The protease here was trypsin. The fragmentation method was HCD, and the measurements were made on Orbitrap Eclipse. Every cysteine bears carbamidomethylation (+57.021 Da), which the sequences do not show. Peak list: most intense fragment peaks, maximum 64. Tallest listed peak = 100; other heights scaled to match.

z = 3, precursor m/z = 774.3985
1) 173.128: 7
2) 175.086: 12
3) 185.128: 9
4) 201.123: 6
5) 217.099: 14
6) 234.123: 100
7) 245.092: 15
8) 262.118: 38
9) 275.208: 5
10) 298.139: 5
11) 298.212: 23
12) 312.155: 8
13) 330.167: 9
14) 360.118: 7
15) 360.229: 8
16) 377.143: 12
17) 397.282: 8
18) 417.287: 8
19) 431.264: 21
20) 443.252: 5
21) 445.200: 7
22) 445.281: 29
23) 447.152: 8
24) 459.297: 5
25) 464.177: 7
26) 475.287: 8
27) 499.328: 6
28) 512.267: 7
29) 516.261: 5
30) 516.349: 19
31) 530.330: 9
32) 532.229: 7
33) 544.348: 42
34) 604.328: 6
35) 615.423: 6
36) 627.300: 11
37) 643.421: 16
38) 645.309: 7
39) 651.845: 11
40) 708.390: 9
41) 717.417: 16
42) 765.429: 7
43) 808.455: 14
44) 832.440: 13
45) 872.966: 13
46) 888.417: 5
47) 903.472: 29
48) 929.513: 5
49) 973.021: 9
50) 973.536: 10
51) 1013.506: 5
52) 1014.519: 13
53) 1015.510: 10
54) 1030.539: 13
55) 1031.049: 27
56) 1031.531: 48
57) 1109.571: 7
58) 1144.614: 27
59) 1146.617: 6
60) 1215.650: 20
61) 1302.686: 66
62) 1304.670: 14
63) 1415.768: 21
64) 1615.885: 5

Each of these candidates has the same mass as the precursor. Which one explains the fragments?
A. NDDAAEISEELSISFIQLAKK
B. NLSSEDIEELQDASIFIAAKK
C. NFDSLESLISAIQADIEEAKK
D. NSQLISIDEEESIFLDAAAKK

NFDSLESLISAIQADIEEAKK, listed as C. Matched b and y ions by option: 1 for A, 3 for B, 22 for C and 2 for D.

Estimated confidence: high
Fragment annotation: 275.208 is y2 | 475.287 is y4 | 604.328 is y5 | 717.417 is y6 | 832.440 is y7 | 903.472 is y8 | 1031.531 is y9 | 1144.614 is y10 | 1215.650 is y11 | 1302.686 is y12 | 651.845 is y12^2 | 1415.768 is y13 | 708.390 is y13^2 | 1615.885 is y15 | 808.455 is y15^2 | 872.966 is y16^2 | 929.513 is y17^2 | 973.021 is y18^2 | 1030.539 is y19^2 | 262.118 is b2 | 377.143 is b3 | 464.177 is b4 | 1014.519 is y9-NH3 | 245.092 is b2-NH3 | 360.118 is b3-NH3 | 447.152 is b4-NH3 | 888.417 is b8-H2O | 234.123 is a2 | 173.128 is int(SL-CO) | 185.128 is int(AI) | 201.123 is int(SL) | 312.155 is int(SLE-H2O) | 330.167 is int(SLE) | 1031.049 is y19^2 M+1